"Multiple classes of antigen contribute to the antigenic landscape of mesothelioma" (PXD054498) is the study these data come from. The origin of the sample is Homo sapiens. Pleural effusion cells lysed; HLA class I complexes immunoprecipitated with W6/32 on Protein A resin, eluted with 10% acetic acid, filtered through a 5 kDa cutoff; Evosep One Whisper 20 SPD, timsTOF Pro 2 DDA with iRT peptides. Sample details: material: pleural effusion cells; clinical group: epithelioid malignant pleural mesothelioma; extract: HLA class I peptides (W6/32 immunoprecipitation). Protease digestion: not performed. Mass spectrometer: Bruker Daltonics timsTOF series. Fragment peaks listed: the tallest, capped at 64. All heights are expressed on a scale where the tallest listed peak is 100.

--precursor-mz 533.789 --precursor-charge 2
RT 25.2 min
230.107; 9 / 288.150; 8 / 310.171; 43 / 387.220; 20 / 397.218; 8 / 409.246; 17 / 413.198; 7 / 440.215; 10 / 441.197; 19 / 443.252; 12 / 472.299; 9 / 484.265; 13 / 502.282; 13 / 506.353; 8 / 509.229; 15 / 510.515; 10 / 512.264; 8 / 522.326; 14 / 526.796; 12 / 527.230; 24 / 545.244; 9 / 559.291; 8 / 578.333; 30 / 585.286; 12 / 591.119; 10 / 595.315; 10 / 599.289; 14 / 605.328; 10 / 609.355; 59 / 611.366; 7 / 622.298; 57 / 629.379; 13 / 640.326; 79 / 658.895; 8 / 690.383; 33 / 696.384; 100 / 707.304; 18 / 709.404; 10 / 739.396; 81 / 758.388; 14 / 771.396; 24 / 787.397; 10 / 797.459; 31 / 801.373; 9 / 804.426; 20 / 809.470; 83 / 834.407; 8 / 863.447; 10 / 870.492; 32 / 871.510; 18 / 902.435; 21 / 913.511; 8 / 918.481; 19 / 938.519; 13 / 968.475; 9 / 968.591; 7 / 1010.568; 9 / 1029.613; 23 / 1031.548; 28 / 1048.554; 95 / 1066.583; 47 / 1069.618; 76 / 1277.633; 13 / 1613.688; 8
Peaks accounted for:
y2 310.171
y3 409.246
y4 522.326
y5 609.355
y6 696.384
y7 809.470
y8 938.519
b5 545.244
b8^2 443.252
b4-18 440.215
b4-17 441.197
b5-18 527.230
b6-18 640.326
b7-18 739.396
a2 230.107
prec 1066.583
ISS internal 288.150
SSLV internal 387.220
Match: QEISSLVKY
Conf.: confident
PTMs: none
Formula: C48H79N11O16
Explained intensity: 44%
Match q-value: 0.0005
From protein: Serine-protein kinase ATM (ATM, Q13315)
Observed mass: 1065.563 Da